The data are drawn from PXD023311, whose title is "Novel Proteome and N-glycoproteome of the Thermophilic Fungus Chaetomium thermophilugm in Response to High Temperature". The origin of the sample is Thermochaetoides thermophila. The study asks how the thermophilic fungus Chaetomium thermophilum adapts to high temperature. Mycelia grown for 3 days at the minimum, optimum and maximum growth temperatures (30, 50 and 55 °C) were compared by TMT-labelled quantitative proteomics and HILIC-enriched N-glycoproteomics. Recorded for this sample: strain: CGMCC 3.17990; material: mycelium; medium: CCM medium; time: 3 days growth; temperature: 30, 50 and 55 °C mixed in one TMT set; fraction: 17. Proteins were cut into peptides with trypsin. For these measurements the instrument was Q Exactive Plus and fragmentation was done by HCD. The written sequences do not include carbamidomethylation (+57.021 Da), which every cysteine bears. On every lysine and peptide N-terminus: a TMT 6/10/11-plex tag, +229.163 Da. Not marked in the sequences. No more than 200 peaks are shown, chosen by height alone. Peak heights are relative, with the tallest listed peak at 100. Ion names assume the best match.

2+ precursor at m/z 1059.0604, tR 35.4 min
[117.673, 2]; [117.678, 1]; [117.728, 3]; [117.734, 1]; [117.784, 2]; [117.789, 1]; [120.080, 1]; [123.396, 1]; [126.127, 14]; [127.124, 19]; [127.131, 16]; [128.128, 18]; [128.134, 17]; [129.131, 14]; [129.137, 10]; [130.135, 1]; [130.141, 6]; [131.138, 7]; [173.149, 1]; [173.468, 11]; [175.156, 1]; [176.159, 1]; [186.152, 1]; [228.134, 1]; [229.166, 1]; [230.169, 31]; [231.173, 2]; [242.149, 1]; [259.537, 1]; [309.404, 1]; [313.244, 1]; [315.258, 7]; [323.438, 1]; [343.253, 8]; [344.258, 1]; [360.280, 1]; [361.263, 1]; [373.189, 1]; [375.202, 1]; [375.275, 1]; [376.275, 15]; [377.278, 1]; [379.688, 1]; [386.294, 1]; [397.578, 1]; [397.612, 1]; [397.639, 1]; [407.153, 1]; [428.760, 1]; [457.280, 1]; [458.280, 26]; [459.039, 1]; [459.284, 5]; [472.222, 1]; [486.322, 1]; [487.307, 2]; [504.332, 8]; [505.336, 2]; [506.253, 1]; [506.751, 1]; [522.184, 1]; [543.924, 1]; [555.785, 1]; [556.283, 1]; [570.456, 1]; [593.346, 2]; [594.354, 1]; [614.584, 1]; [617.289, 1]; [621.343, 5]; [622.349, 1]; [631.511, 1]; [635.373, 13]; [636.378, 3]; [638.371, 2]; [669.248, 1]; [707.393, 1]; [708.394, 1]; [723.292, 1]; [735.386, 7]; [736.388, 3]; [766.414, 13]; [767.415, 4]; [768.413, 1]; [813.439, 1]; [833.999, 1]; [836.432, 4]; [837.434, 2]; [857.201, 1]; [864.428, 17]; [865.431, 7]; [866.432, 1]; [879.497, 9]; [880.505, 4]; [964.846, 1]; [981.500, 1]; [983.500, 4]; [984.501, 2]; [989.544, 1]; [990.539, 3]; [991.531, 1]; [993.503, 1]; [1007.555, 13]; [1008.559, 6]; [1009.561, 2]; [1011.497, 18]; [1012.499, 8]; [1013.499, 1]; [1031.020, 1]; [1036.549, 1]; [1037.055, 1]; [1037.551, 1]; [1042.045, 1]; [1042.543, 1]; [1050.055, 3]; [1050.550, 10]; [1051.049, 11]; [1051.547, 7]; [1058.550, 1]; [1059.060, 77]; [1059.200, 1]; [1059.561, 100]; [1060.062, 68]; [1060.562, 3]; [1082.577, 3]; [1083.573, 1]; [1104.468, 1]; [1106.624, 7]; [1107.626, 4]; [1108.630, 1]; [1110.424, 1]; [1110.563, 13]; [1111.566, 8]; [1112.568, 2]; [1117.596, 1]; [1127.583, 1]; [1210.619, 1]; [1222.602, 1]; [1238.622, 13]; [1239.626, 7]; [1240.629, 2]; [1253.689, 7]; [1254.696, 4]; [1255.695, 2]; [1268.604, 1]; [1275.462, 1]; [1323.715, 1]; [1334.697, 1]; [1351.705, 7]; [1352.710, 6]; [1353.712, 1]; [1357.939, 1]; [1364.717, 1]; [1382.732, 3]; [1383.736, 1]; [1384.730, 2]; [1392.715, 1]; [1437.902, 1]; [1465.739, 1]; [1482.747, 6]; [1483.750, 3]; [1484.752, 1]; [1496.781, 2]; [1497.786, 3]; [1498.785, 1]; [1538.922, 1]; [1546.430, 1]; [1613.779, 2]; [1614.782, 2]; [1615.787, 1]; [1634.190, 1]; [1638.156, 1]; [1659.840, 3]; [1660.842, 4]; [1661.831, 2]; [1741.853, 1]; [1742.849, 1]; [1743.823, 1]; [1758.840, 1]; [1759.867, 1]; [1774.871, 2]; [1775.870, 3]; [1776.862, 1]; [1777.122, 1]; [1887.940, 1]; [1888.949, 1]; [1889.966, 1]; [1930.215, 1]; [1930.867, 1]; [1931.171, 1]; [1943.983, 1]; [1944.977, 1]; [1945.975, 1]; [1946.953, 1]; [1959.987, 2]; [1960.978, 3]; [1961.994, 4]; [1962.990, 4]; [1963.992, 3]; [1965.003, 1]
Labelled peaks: immonium F 120.080, reporter 126.127, reporter 127.124, reporter 127.131, reporter 128.128, reporter 128.134, reporter 129.131, reporter 129.137, reporter 130.135, reporter 130.141, reporter 131.138, int(VQ) 228.134, cleaved tag 230.169, cleaved tag+i 231.173, int(QL) 242.149, a1 315.258, b1 343.253, b1+i 344.258, int(QLM) 373.189, int(FVQ) 375.202, y1 376.275, y1+i 377.278, int(YNE) 407.153, b2 458.280, b2+i 459.284, y2-18 486.322, y2-17 487.307, y2 504.332, y2+i 505.336, int(DYNE) 522.184, a3 593.346, a3+i 594.354, b3 621.343, b3+i 622.349, y3 635.373, y3+i 636.378, a4 707.393, a4+i 708.394, b4 735.386, b4+i 736.388, y4 766.414, y4+i 767.415, y4+2i 768.413, a5 836.432, a5+i 837.434, b5 864.428, b5+i 865.431, b5+2i 866.432, y5 879.497, y5+i 880.505, a6 983.500, a6+i 984.501, y6 1007.555, y6+i 1008.559, y6+2i 1009.561, b6 1011.497, b6+i 1012.499, b6+2i 1013.499, parent-18^2 1050.055, parent-17^2 1050.550, parent-17^2+i 1051.049, parent-17^2+2i 1051.547, parent^2 1059.060, parent^2+i 1059.561, parent^2+2i 1060.062, parent^2+3i 1060.562, y7 1106.624, y7+i 1107.626, y7+2i 1108.630, b7 1110.563, b7+i 1111.566, b7+2i 1112.568, a8 1210.619, b8 1238.622, b8+i 1239.626, b8+2i 1240.629, y8 1253.689, y8+i 1254.696, y8+2i 1255.695, a9 1323.715, b9 1351.705, b9+i 1352.710, b9+2i 1353.712, y9-18 1364.717, y9 1382.732, y9+i 1383.736, y9+2i 1384.730, b10 1482.747, b10+i 1483.750, b10+2i 1484.752, y10 1496.781, y10+i 1497.786, y10+2i 1498.785, b11 1613.779, b11+i 1614.782, b11+2i 1615.787, y11 1659.840, y11+i 1660.842, b12 1741.853, y12 1774.871, y12+i 1775.870, y12+2i 1776.862
Candidates:
1) IDYNEFVQLMMQK (secure, 99%)
Calculated mass: 2116.1103 Da
Precursor mass error: -1.9 ppm
Intensity explained: 88%
Cleavages seen: 12 of 12
Source protein: Calmodulin (CTHT_0067840, G0SGW8)
Position in protein: 137-149
Organism: Chaetomium thermophilum